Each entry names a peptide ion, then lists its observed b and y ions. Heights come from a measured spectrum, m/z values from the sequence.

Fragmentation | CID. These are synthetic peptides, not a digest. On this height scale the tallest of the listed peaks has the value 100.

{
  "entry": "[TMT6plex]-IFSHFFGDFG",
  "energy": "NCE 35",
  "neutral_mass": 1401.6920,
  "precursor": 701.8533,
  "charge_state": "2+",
  "mz": [343.25, 431.24, 490.32, 504.78, 533.29, 542.22, 577.35, 590.80, 664.34, 689.29, 714.41, 826.35, 861.48, 1008.55, 1060.45],
  "abundance": [3, 19, 7, 9, 8, 8, 7, 100, 20, 4, 14, 1, 16, 3, 1],
  "annotation": ["b1", "b5^2", "b2", "b6^2", "b7^2", "y5", "b3", "b8^2", "b9^2", "y6", "b4", "y7", "b5", "b6", "y9"]
}

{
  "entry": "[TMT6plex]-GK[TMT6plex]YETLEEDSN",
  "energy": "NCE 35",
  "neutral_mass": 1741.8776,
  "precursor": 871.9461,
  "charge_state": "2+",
  "mz": [519.31, 575.85, 640.37, 644.45, 704.89, 706.29, 728.85, 762.40, 805.92, 807.34, 936.38, 1037.60, 1150.69, 1279.73, 1408.77],
  "abundance": [3, 7, 24, 5, 22, 1, 2, 100, 24, 3, 4, 2, 3, 2, 1],
  "annotation": ["b5^2", "b6^2", "b7^2", "b2", "b8^2", "y6", "y10^2", "b9^2", "b10^2", "y7", "y8", "b5", "b6", "b7", "b8"]
}

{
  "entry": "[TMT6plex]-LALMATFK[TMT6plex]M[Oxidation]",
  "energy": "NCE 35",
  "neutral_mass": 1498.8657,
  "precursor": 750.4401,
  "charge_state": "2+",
  "mz": [343.25, 386.22, 414.29, 421.74, 487.26, 523.31, 527.38, 579.32, 658.42, 667.92, 670.38, 729.45, 771.43, 830.50, 842.46, 973.50, 977.57, 1086.59, 1157.63, 1334.83],
  "abundance": [28, 5, 38, 2, 1, 12, 48, 2, 44, 100, 15, 28, 16, 19, 23, 25, 9, 15, 21, 2],
  "annotation": ["b1", "y4^2", "b2", "y5^2", "y6^2", "y2", "b3", "y8^2", "b4", "b8^2", "y3", "b5", "y4", "b6", "y5", "y6", "b7", "y7", "y8", "b8"]
}

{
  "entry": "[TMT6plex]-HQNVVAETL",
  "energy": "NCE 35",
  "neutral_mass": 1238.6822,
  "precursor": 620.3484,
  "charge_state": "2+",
  "mz": [233.15, 354.70, 362.19, 367.23, 404.24, 433.23, 439.76, 495.29, 504.28, 532.30, 554.80, 708.40, 745.41, 807.47, 878.50, 1007.55],
  "abundance": [4, 6, 2, 1, 9, 2, 12, 3, 41, 6, 100, 6, 4, 16, 8, 6],
  "annotation": ["y2", "b4^2", "y3", "b1", "b5^2", "y4", "b6^2", "b2", "b7^2", "y5", "b8^2", "b4", "y7", "b5", "b6", "b7"]
}

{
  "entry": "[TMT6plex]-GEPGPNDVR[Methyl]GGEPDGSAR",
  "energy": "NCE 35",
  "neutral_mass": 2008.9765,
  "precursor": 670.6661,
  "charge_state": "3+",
  "mz": [287.19, 390.21, 416.23, 508.25, 513.29, 557.78, 570.31, 583.31, 602.29, 640.33, 704.85, 781.40, 788.35, 797.88, 810.89, 839.41, 845.37, 882.92, 896.43, 918.44, 995.50],
  "abundance": [1, 32, 17, 2, 5, 100, 3, 2, 12, 2, 19, 1, 2, 24, 57, 2, 6, 3, 66, 5, 2],
  "annotation": ["b1", "y4", "b2", "y10^2", "b3", "y11^2", "b4", "b9^2", "y6", "b11^2", "b12^2", "b6", "y8", "y16^2", "b14^2", "b15^2", "y9", "b16^2", "b7", "b17^2", "b8"]
}

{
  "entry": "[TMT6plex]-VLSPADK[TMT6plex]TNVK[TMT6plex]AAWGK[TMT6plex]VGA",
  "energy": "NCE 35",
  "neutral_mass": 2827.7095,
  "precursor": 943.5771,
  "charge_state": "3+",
  "mz": [329.24, 442.32, 459.27, 529.35, 585.37, 603.40, 626.41, 635.89, 660.42, 673.42, 692.91, 697.44, 722.96, 742.45, 779.98, 812.47, 830.50, 846.50, 917.54, 921.08, 956.60, 988.58, 992.11, 1009.13, 1066.64, 1085.15, 1102.16, 1113.66, 1150.69, 1169.73, 1194.20, 1250.75, 1270.78, 1292.29, 1341.83, 1345.84, 1370.34, 1384.82, 1444.90, 1483.89, 1558.95, 1659.99],
  "abundance": [10, 16, 1, 13, 3, 2, 3, 4, 15, 21, 9, 4, 4, 16, 8, 45, 10, 26, 20, 36, 11, 19, 15, 100, 7, 10, 5, 8, 53, 3, 36, 31, 3, 8, 2, 7, 2, 4, 3, 3, 4, 1],
  "annotation": ["b1", "b2", "y7^2", "b3", "b7^2", "y4", "b4", "b8^2", "y5", "y9^2", "b9^2", "b5", "y10^2", "b10^2", "y11^2", "b6", "y12^2", "y6", "y7", "b11^2", "b12^2", "y8", "b13^2", "y13^2", "y14^2", "b14^2", "y15^2", "b15^2", "y16^2", "b7", "y17^2", "y18^2", "b8", "b16^2", "b17^2", "y9", "b18^2", "b9", "y10", "b10", "y11", "y12"]
}

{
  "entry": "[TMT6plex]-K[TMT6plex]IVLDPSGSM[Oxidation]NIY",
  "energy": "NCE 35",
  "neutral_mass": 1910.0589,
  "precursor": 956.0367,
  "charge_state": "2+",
  "mz": [556.24, 587.43, 606.39, 634.90, 678.42, 700.51, 751.94, 787.33, 799.58, 808.96, 865.50, 884.38, 912.66, 999.41, 1027.69, 1112.49, 1211.56, 1268.80, 1355.83],
  "abundance": [1, 5, 2, 1, 3, 5, 6, 1, 9, 34, 41, 47, 12, 3, 100, 1, 4, 2, 2],
  "annotation": ["y4", "b1", "b7^2", "b8^2", "b9^2", "b2", "b10^2", "y7", "b3", "b11^2", "b12^2", "y8", "b4", "y9", "b5", "y10", "y11", "b8", "b9"]
}

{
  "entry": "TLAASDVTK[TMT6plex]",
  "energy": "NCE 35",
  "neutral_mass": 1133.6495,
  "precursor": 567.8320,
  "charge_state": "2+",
  "mz": [215.14, 286.18, 357.21, 376.28, 389.73, 425.25, 444.25, 460.77, 477.32, 517.31, 559.27, 576.39, 658.34, 691.42, 759.39, 778.45, 849.49, 920.53],
  "abundance": [8, 9, 9, 57, 4, 3, 15, 15, 100, 5, 69, 17, 43, 23, 15, 33, 11, 8],
  "annotation": ["b2", "b3", "b4", "y1", "y5^2", "y6^2", "b5", "y7^2", "y2", "y8^2", "b6", "y3", "b7", "y4", "b8", "y5", "y6", "y7"]
}

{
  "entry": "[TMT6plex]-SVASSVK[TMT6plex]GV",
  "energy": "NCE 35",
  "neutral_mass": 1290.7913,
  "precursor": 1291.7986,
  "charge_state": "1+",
  "mz": [416.27, 487.31, 532.37, 574.34, 631.43, 661.37, 718.47, 760.44, 805.50, 876.54, 975.60, 1117.70, 1174.72],
  "abundance": [3, 5, 17, 6, 9, 12, 9, 16, 14, 16, 12, 100, 33],
  "annotation": ["b2", "b3", "y3", "b4", "y4", "b5", "y5", "b6", "y6", "y7", "y8", "b7", "b8"]
}

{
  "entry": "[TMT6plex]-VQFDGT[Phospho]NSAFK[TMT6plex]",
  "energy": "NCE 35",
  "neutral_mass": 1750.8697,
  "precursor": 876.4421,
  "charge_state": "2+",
  "mz": [329.24, 376.28, 457.30, 523.34, 574.76, 594.38, 604.37, 648.30, 681.41, 712.33, 719.39, 776.41, 795.46, 957.43, 976.47, 1033.49, 1071.47, 1148.52, 1158.50, 1229.54, 1295.59, 1376.61, 1423.65],
  "abundance": [16, 48, 12, 17, 2, 11, 17, 3, 13, 6, 100, 12, 74, 3, 1, 31, 5, 9, 2, 4, 9, 12, 2],
  "annotation": ["b1", "y1", "b2", "y2", "y8^2", "y3", "b3", "y9^2", "y4", "y10^2", "b4", "b5", "y5", "b6", "y6", "y7", "b7", "y8", "b8", "b9", "y9", "b10", "y10"]
}

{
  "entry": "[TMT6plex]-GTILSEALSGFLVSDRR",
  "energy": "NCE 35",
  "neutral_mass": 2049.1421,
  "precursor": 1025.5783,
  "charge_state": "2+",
  "mz": [331.22, 501.32, 614.41, 701.44, 775.42, 830.48, 831.96, 901.52, 938.52, 949.52, 1014.60, 1101.64, 1220.67, 1305.73, 1418.81, 1517.88, 1604.91, 1719.94, 1876.04],
  "abundance": [28, 11, 17, 11, 6, 33, 11, 17, 61, 6, 11, 11, 11, 11, 17, 22, 6, 100, 33],
  "annotation": ["y2", "b3", "b4", "b5", "y14^2", "b6", "y15^2", "b7", "b16^2", "y8", "b8", "b9", "y11", "b11", "b12", "b13", "b14", "b15", "b16"]
}

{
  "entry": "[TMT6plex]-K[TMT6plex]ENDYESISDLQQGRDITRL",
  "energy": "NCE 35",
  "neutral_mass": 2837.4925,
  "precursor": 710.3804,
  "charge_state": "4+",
  "mz": [358.74, 389.25, 415.76, 473.27, 502.33, 534.63, 543.80, 554.81, 600.35, 617.36, 619.33, 657.86, 662.84, 701.38, 719.38, 741.39, 757.92, 762.90, 773.46, 779.73, 801.43, 817.42, 820.41, 851.11, 865.96, 876.96, 940.99, 947.49, 1005.02, 1062.02],
  "abundance": [6, 4, 8, 60, 15, 4, 17, 6, 91, 4, 19, 2, 19, 4, 6, 4, 2, 6, 2, 42, 11, 6, 100, 4, 6, 6, 2, 38, 2, 6],
  "annotation": ["b2^2", "y3", "b3^2", "b4^2", "y4", "y14^3", "y9^2", "b5^2", "y10^2", "y5", "b6^2", "y11^2", "b7^2", "y12^2", "b8^2", "b15^3", "y13^2", "b9^2", "y6", "b16^3", "y14^2", "b17^3", "b10^2", "b18^3", "y15^2", "b11^2", "b12^2", "y16^2", "b13^2", "y18^2"]
}